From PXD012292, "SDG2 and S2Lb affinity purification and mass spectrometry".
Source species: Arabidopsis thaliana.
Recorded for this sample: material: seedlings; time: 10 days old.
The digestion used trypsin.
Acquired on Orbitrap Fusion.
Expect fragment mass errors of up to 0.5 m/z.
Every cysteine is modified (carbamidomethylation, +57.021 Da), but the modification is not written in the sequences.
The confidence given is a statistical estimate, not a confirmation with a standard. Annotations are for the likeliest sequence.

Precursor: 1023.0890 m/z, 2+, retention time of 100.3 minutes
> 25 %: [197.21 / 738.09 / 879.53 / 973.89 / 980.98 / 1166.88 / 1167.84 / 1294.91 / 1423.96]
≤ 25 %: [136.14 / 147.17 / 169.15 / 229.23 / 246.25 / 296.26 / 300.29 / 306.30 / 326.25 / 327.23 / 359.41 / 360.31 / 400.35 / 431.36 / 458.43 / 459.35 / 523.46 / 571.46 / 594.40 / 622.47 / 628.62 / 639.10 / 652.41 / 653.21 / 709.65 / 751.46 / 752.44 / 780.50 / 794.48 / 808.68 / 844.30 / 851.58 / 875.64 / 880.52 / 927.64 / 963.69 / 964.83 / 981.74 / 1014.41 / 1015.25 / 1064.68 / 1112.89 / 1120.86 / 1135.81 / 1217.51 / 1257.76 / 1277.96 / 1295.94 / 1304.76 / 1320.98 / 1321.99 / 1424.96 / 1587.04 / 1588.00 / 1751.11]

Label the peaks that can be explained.
147.17 = y1 +K, 246.25 = y2 +V, 359.41 = y3 +L, 458.43 = y4 +V, 571.46 = y5 +L, 628.62 = y6 +G, 1166.88 = y11, 1294.91 = y12 +Q, 1423.96 = y13 +E, 1587.04 = y14 +Y, 875.64 = y15++ +Y, 973.89 = y17++ +PV, 197.21 = b2 +VP, 296.26 = b3 +V, 459.35 = b4 +Y, 622.47 = b5 +Y, 751.46 = b6 +E, 879.53 = b7 +Q, 1304.76 = b11, 1588.00 = b14 +IGL, 229.23 = y2-NH3, 964.83 = y17-H2O++, 169.15 = a2, 431.36 = a4, 594.40 = a5, 851.58 = a7, 1014.41 = p-H2O++, 136.14 = Imm-Y, 752.44 = b6 13C, 880.52 = b7 13C, 1167.84 = y11 13C, 1295.94 = y12 13C, 1424.96 = y13 13C

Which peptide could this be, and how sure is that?
VPVYYEQPTNIIGLVLVK
Confidence: 0.99
Alternatives: none found

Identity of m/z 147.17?
At m/z 147.17 the ion is y1, which denotes the last residue (K), charge 1+.